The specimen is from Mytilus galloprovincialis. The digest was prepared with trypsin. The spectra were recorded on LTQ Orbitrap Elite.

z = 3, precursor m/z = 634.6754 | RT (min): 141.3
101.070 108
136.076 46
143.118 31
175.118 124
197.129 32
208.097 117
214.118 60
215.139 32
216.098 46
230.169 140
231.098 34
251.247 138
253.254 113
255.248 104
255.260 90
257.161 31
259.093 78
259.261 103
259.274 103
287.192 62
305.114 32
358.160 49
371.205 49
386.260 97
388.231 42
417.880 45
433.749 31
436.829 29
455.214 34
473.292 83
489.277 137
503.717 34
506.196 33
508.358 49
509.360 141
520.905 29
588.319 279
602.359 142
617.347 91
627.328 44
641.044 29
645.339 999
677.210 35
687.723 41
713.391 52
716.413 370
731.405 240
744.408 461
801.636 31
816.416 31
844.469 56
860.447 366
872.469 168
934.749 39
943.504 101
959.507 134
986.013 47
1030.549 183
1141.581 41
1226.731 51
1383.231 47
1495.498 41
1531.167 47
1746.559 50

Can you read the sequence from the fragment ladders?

The precursor sits at m/z 634.6754 with charge 3+, so the neutral mass is 1901.004 Da.

Beginning at water plus a proton (19.018), read the y ions from the C-terminus:
y1 175.118: +156.100 = R
y3 388.231: +213.113 = a mass that would fit G + R, or N + V
y4 489.277: +101.046 = T
y5 602.359: +113.082 = L/I
y6 731.405: +129.046 = E
y7 860.447: +129.042 = E
y8 959.507: +99.060 = V
y9 1030.549: +71.042 = A
Step from the last y ion to MH+: 871.46 = unidentified residues

b-ion ladder, read starting at the N-terminus, from a single proton (1.007):
b1 287.192: +286.185 = G with the terminal +229.16
b2 386.260: +99.068 = V
b3 473.292: +87.032 = S
b4 588.319: +115.027 = a mass that would fit D
b5 645.339: +57.020 = G
b6 744.408: +99.069 = V
b7 872.469: +128.061 = Q
b8 943.504: +71.035 = A

The steps fix (tmt)-GVS[gap 115.027]GVQAVEELT[gap 213.113]R, where a mass stands for residues that they leave open. L stands for leucine or isoleucine, which have the same mass.

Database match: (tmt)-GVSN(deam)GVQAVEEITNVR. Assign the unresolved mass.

115.027 = N(deam) (calculated 115.027)
213.113 = NV (calculated 213.111)
The peptide's calculated mass is 1901.006 Da.

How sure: firm
Fragment ions:
ion	m/z
imm Q	101.070
y1	175.118
int IT-H2O	197.129
int NV	214.118
int IT	215.139
int TN	216.098
intact tag	230.169
int EE-CO	231.098
y2-NH3	257.161
int EE	259.093
b1	287.192
int VEE	358.160
y3-NH3	371.205
b2	386.260
y3	388.231
b3	473.292
y4	489.277
b4	588.319
y5	602.359
a5	617.347
b5-H2O	627.328
b5	645.339
y6-H2O	713.391
a6	716.413
y6	731.405
b6	744.408
a7	844.469
y7	860.447
b7	872.469
b8	943.504
y8	959.507
y9	1030.549
y10-NH3	1141.581